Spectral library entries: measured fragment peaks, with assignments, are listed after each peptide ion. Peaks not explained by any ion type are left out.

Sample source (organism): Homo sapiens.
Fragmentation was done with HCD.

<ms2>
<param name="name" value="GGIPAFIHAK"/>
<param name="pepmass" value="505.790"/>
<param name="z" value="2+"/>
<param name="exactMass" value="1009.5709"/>
<mz>110.072 120.082 129.103 130.087 147.113 200.139 201.124 218.152 228.134 316.166 322.189 355.209 392.231 398.221 468.294 566.310 615.362 637.351 686.400 783.455</mz>
<intensity>21 12 30 11 25 6 9 7 5 10 8 37 100 7 11 20 71 23 54 59</intensity>
<label>"immonium H" "immonium F" "y1-H2O" "y1-NH3" "y1" "a3" "y2-NH3" "y2" "b3" "PAF internal" "IHA internal" "y3" "y7++" "FIH internal" "y4" "PAFIH internal" "y5" "PAFIHA internal" "y6" "y7"</label>
</ms2>
How sure: highly likely

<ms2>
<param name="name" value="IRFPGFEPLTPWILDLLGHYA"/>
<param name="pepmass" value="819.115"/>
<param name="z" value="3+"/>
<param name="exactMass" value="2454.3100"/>
<mz>120.081 136.076 159.092 167.093 183.149 195.088 211.144 215.139 227.103 253.166 256.145 270.193 284.140 294.181 301.130 308.172 312.192 342.202 358.151 390.178 397.224 417.262 424.226 431.192 447.199 472.753 560.283 571.336 619.339 625.334 673.368 690.409 718.404 738.419 788.395 847.447 883.471 901.478 1014.562 1029.589 1057.585 1130.637 1140.620 1158.631 1200.642 1297.694 1441.763</mz>
<intensity>16 13 13 6 21 16 15 9 10 8 32 8 56 10 8 12 21 9 11 20 22 7 9 9 28 13 15 10 6 15 12 8 26 10 22 100 6 29 20 28 24 34 28 36 7 22 6</intensity>
<label>"immonium F" "immonium Y" "immonium W" "GH-CO internal" "PL-CO internal" "GH internal" "PL internal" "LT internal" "EP internal" "b2-NH3" "PW-CO internal" "b2" "PW internal" "PLT-H2O internal" "HY internal" "LGH internal" "PLT internal" "ILD internal" "GHY internal" "y3" "PWI internal" "b3" "b7++" "PGFE internal" "y4" "b8++" "y5" "b5" "b11-H2O++" "PWILD internal" "y6" "a6" "b6" "PWILDL internal" "y7" "b7" "y8-H2O" "y8" "y9" "a9" "b9" "a10" "b10-H2O" "b10" "y10" "y11" "b12"</label>
</ms2>
How sure: almost certain

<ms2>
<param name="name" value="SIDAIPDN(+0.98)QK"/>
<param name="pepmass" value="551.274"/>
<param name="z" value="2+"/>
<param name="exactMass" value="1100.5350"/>
<mz>101.071 129.102 130.086 147.113 159.077 173.129 183.113 185.092 187.072 201.124 213.087 229.118 257.161 258.145 275.171 300.156 316.150 328.114 359.193 369.177 387.188 390.199 456.172 505.228 584.272 585.258 602.279 715.368 786.407 901.428</mz>
<intensity>4 21 6 9 4 100 5 2 5 25 4 3 5 12 11 4 23 9 3 5 13 7 9 5 5 4 55 5 3 9</intensity>
<label>"immonium Q" "y1-H2O" "y1-NH3" "y1" "DA-CO internal" "a2" "b2-H2O" "PD-CO internal" "DA internal" "b2" "PD internal" "ID internal" "y2-H2O" "y2-NH3" "y2" "IDA internal" "b3" "PDN(+0.98) internal" "a4" "b4-H2O" "b4" "y3" "PDN(+0.98)Q internal" "y4" "y5-H2O" "y5-NH3" "y5" "y6" "y7" "y8"</label>
</ms2>
How sure: almost certain

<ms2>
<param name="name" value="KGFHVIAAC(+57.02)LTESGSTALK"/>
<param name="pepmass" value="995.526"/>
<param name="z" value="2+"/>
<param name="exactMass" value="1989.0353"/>
<mz>147.113 217.082 237.135 260.197 331.233 350.222 441.227 452.241 470.253 541.326 551.312 569.320 576.335 654.405 663.369 682.403 753.443 792.407 806.461 821.409 824.481 856.925 893.458 913.467 922.465 984.512 986.517 987.020 1006.547 1097.595 1166.572 1237.614 1308.661 1327.700 1421.731 1520.810</mz>
<intensity>10 9 13 7 24 6 6 9 50 34 10 100 9 22 29 79 44 10 8 11 13 9 13 10 10 27 22 37 11 11 35 56 76 9 93 38</intensity>
<label>"y1" "ES internal" "HV internal" "y2" "y3" "HVI internal" "GFHV internal" "b4-H2O" "b4" "a5" "b5-H2O" "b5" "y6" "a6" "y7" "b6" "b7" "y8" "b8-H2O" "b16-H2O++" "b8" "b17-H2O++" "y9" "b18-H2O++" "b18++" "b9" "prec-H2O++" "prec-NH3++" "y10" "b10" "y11" "y12" "y13" "b12" "y14" "y15"</label>
</ms2>
How sure: almost certain

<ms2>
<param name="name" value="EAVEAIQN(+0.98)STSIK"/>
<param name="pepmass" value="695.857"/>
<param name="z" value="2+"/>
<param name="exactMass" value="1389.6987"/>
<mz>101.071 102.055 129.102 130.086 147.113 173.092 183.076 201.087 201.124 229.118 260.198 282.146 300.154 371.192 411.188 429.195 448.276 482.223 500.235 535.308 650.336 760.378 761.364 778.393 891.474 962.516 1073.543 1091.550 1190.621</mz>
<intensity>7 23 23 17 36 30 10 100 20 39 11 30 53 5 25 16 8 23 19 26 64 20 49 52 60 69 7 60 9</intensity>
<label>"immonium Q" "a1" "y1-H2O" "y1-NH3" "y1" "a2" "b2-H2O" "b2" "SI internal" "VE internal" "y2" "b3-H2O" "b3" "AVEA internal" "b4-H2O" "b4" "y4" "b5-H2O" "b5" "y5" "y6" "y7-H2O" "y7-NH3" "y7" "y8" "y9" "y10-H2O" "y10" "y11"</label>
</ms2>
How sure: almost certain

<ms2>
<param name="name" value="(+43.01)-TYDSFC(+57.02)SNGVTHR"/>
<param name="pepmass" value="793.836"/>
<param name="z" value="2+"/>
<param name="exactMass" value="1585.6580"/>
<mz>120.081 133.043 136.076 145.061 175.119 201.123 279.098 290.114 312.178 348.119 366.130 413.226 423.150 465.716 492.174 512.296 569.316 683.358 770.391 913.403 930.422 1077.487 1164.522 1279.547</mz>
<intensity>12 13 77 17 84 11 22 30 22 23 13 41 21 10 17 11 37 26 73 15 100 43 52 24</intensity>
<label>"immonium F" "immonium C(cam)" "immonium Y" "b1" "y1" "VT internal" "YD internal" "b2-H2O" "y2" "YDS-H2O internal" "YDS internal" "y3" "b3" "y8++" "b4-H2O" "y4" "y5" "y6" "y7" "y8-NH3" "y8" "y9" "y10" "y11"</label>
</ms2>
How sure: almost certain